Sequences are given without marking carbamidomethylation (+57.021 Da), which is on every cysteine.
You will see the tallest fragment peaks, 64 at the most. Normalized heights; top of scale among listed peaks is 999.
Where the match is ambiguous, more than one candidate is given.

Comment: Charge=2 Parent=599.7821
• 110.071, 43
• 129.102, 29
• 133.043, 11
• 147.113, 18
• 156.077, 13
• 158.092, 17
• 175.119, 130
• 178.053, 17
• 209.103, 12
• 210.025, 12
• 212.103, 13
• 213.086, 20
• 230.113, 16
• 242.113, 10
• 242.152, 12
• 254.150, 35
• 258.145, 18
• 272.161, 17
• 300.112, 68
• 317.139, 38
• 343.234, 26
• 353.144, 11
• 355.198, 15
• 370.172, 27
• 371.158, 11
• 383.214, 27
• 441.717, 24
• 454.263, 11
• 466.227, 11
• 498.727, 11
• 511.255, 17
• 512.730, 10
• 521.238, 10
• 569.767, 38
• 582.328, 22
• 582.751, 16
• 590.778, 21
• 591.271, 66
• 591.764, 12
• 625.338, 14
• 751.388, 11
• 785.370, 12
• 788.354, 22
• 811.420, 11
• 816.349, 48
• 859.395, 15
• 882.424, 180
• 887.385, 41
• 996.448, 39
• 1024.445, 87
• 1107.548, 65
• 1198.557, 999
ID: CRPCLEAHR
Certainty: 0.99
Mods: only the fixed ones
Elemental formula: C47H79N19O14S2
Error: +0.1 ppm
Share of listed intensity explained: 78%
Backbone bonds with an ion: 6 of 8
Precursor neutral mass: 1197.550 Da
Termini: one end was not made by the enzyme
Stretches of unproven order: C1-R2, L5-E6
Marked peaks:
• 110.071, 43 [immonium H]
• 129.102, 29 [n/a]
• 133.043, 11 [a1]
• 147.113, 18 [n/a]
• 156.077, 13 [n/a]
• 158.092, 17 [y1-NH3]
• 175.119, 130 [y1]
• 178.053, 17 [n/a]
• 209.103, 12 [n/a]
• 210.025, 12 [n/a]
• 212.103, 13 [n/a]
• 213.086, 20 [n/a]
• 230.113, 16 [n/a]
• 242.113, 10 [n/a]
• 242.152, 12 [n/a]
• 254.150, 35 [n/a]
• 258.145, 18 [n/a]
• 272.161, 17 [n/a]
• 300.112, 68 [b2-NH3]
• 317.139, 38 [b2]
• 343.234, 26 [n/a]
• 353.144, 11 [n/a]
• 355.198, 15 [n/a]
• 370.172, 27 [n/a]
• 371.158, 11 [n/a]
• 383.214, 27 [y3]
• 441.717, 24 [y7²⁺]
• 454.263, 11 [n/a]
• 466.227, 11 [n/a]
• 498.727, 11 [n/a]
• 511.255, 17 [y8-NH3²⁺]
• 512.730, 10 [b8²⁺]
• 521.238, 10 [n/a]
• 569.767, 38 [n/a]
• 582.328, 22 [n/a]
• 582.751, 16 [n/a]
• 590.778, 21 [parent-H2O²⁺]
• 591.271, 66 [parent-NH3²⁺]
• 591.764, 12 [n/a]
• 625.338, 14 [y5]
• 751.388, 11 [n/a]
• 785.370, 12 [y6]
• 788.354, 22 [a6]
• 811.420, 11 [n/a]
• 816.349, 48 [b6]
• 859.395, 15 [a7]
• 882.424, 180 [y7]
• 887.385, 41 [b7]
• 996.448, 39 [a8]
• 1024.445, 87 [b8]
• 1107.548, 65 [n/a]
• 1198.557, 999 [parent]

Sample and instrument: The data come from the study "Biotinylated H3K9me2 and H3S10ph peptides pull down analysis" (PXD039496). Source organism: Mus musculus. The sample: strain: EGFP-SSC cell line; material: spermatogonial stem cell lysate; treatment: H3K9me2 peptide bait; time: 48 h differentiation co-culture; extract: biotin-streptavidin peptide pull-down, on-bead digest. The digesting enzyme was trypsin. The spectra were recorded on Orbitrap Fusion Lumos. Where isotope peaks gave a fragment's charge, it was converted to its singly charged m/z.